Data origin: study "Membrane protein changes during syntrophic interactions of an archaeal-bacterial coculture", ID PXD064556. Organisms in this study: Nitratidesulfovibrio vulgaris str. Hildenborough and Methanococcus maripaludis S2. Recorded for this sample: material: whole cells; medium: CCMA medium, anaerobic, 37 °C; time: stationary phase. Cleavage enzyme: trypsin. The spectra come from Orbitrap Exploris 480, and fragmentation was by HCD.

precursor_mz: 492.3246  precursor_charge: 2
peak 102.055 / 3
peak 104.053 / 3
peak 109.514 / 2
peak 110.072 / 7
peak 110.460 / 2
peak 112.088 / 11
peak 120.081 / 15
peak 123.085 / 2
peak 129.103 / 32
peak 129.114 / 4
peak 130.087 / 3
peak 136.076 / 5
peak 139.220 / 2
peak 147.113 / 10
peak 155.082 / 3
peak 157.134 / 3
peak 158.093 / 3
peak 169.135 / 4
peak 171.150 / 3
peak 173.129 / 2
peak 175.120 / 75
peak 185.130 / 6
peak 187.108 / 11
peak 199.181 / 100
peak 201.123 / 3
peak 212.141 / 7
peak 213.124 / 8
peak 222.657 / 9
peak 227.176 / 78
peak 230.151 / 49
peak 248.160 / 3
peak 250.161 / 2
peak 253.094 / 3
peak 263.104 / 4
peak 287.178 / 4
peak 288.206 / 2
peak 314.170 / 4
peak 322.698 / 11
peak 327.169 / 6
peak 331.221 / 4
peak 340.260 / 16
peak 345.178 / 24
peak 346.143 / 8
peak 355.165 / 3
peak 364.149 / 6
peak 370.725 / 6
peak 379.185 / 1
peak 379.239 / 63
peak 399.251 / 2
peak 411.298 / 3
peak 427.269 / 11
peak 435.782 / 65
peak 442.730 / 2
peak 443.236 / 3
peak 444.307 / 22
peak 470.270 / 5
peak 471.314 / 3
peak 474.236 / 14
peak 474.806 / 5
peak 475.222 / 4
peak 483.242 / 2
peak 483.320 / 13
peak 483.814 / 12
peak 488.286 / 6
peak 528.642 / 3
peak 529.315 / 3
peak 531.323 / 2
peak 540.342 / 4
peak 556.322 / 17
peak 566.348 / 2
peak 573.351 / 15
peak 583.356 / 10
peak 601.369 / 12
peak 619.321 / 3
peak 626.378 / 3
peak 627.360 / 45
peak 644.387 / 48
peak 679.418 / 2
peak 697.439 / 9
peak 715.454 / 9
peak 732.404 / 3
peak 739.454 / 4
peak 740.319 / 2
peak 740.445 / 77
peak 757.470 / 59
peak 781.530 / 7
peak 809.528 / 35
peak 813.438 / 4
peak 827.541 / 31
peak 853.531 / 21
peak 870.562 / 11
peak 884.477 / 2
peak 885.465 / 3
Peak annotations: imm E (102.06), imm R-NH3 (112.09), imm R (129.11), internal LA-CO (157.13), y1-NH3 (158.09), y1 (175.12), internal LA (185.13), a2 (199.18), b2 (227.18), y4++ (287.18), internal LAE (314.17), y5++ (322.70), y2 (331.22), b3 (340.26), y6-NH3++ (370.73), y6++ (379.24), b4 (411.30), y7-NH3++ (427.27), y7++ (435.78), y3 (444.31), prec-H2O++ (483.32), prec-NH3++ (483.81), b5 (540.34), y4-NH3 (556.32), y4 (573.35), y5-H2O (626.38), y5-NH3 (627.36), y5 (644.39), y6-H2O (739.45), y6-NH3 (740.45), y6 (757.47), a7 (781.53), b7 (809.53), y7-NH3 (853.53), y7 (870.56)
Sequence: LLLAELRR, near certain, 99%
Modifications: none; Elemental formula: C44H82N14O11; Intensity explained: 69%; Observed mass: 982.635 Da; Residues whose order the peaks leave open: none